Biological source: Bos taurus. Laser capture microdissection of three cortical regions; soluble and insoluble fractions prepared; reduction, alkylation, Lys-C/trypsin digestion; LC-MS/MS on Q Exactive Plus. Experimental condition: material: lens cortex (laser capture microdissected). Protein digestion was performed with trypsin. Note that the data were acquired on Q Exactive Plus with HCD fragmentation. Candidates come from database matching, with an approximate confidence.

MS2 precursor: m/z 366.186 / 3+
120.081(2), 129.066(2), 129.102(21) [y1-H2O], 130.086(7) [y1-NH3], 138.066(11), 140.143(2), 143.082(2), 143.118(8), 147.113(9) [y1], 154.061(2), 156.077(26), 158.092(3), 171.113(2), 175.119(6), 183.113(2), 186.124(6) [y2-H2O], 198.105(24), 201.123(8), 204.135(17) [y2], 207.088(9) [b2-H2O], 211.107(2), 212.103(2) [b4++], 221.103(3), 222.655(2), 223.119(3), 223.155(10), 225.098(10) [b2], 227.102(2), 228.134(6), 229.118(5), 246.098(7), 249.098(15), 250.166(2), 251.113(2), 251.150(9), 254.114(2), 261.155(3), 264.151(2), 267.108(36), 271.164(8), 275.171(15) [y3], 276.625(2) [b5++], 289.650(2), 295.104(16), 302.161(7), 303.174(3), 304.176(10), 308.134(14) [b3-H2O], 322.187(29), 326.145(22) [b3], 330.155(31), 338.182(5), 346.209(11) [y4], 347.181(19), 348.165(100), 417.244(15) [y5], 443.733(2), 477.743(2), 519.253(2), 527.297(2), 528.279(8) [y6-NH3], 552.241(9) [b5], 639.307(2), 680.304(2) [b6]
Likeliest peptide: HSTPEQAAAGK, probability 0.99
Modifications: none | Molecular formula: C45H73N15O17 | Theoretical neutral mass: 1095.5309 Da | Explained intensity: 29% | Backbone bonds with an ion: 9 of 10 | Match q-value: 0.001 | Species: Bos taurus